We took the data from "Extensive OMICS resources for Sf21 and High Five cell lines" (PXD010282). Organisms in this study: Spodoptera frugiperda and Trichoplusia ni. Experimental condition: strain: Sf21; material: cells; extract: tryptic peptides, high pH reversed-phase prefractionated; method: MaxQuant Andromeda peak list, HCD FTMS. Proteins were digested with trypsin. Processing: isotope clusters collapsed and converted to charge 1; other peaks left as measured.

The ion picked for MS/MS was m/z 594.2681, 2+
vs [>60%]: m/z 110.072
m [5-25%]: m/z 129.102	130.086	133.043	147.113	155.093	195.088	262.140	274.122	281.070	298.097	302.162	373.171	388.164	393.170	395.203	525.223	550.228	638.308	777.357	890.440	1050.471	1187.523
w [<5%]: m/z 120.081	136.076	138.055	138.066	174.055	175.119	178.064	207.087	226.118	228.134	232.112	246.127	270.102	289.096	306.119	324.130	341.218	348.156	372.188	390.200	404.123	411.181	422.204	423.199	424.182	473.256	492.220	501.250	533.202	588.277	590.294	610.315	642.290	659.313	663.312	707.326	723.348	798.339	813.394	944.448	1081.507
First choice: HC[Carbamidomethyl]LNIC[Carbamidomethyl]QDK [confident, 99%]
Monoisotopic mass: 1186.5223 Da
Mass error: -0.6 ppm
Matched intensity: 75%
Bonds covered: 8 of 8
Observed mass: 1186.522 Da
Fragment matches: 110.07 (imm(H)), 129.10 (y1-H2O), 130.09 (y1-NH3), 133.04 (imm(C(cam))), 147.11 (y1), 228.13 (internal LN), 246.13 (internal C[Carbamidomethyl]L-CO), 262.14 (y2), 270.10 (a2), 274.12 (internal C[Carbamidomethyl]L), 289.10 (internal C[Carbamidomethyl]Q), 298.10 (b2), 341.22 (internal LNI), 372.19 (y3-H2O), 373.17 (y3-NH3), 388.16 (internal C[Carbamidomethyl]LN), 390.20 (y3), 393.17 (b3-H2O), 404.12 (internal C[Carbamidomethyl]QD), 411.18 (b3), 501.25 (internal C[Carbamidomethyl]LNI), 525.22 (b4), 533.20 (y4-NH3), 550.23 (y4), 610.32 (a5), 638.31 (b5), 663.31 (y5), 777.36 (y6), 798.34 (b6), 890.44 (y7), 1050.47 (y8), 1187.52 (parent)